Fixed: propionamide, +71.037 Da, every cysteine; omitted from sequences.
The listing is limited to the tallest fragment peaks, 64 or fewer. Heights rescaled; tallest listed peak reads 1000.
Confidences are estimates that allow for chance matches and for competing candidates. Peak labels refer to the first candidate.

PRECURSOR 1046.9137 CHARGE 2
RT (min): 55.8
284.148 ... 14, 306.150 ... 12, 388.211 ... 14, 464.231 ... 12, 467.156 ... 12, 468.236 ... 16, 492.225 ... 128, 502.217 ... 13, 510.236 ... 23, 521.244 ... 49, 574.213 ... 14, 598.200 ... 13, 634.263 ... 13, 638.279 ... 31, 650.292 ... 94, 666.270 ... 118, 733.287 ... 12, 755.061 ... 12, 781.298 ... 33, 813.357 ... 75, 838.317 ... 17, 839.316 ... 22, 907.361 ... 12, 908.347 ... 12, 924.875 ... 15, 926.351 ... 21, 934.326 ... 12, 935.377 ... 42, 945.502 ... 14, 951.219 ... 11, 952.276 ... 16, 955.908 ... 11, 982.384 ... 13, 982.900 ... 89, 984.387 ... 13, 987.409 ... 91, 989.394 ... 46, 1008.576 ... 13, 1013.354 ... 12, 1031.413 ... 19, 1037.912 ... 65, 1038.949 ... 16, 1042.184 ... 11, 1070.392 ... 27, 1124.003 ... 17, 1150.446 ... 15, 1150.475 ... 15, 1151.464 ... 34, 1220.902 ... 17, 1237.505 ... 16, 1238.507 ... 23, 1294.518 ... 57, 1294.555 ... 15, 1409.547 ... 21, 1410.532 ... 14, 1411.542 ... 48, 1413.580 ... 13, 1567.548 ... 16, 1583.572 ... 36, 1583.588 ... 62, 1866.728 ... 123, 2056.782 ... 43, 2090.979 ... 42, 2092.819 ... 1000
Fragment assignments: y4 = 521.244, y5 +E = 650.292, y6 +Y = 813.357, y7 +C = 987.409, y8 +Y = 1150.475, y9 +S = 1237.505, y10 +G = 1294.518, y11 +D = 1409.547, y12 +C = 1583.588, y14 +PW = 1866.728, y15²⁺ +P = 982.384, b4 = 510.236, y14-H2O²⁺ = 924.875, b3-H2O = 306.150, b4-H2O = 492.225, b5-H2O = 666.270, b6-H2O = 781.298, b7-H2O = 838.317, precursor-H2O²⁺ = 1037.912, precursor = 2092.819, y9 isotope = 1238.507
First choice: EPPWCDGSYCYECTAR
Confidence: 99%
Modified residues: only the fixed ones; Error: +0.2 ppm; Backbone bonds with an ion: 11 of 15; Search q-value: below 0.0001; Source protein: Rabankyrin-5 (ANKFY1, Q9P2R3); Observed mass: 2091.813 Da; Residues whose order the peaks leave open: P3-W4, C13-R16

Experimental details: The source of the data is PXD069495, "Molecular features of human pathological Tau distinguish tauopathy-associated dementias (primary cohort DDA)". This sample is of Homo sapiens origin. Experimental condition: material: cerebral cortex; clinical group: chronic traumatic encephalopathy; extract: sarkosyl-insoluble fraction. Peptides were produced with trypsin as the protease. Analysis was carried out on timsTOF Pro.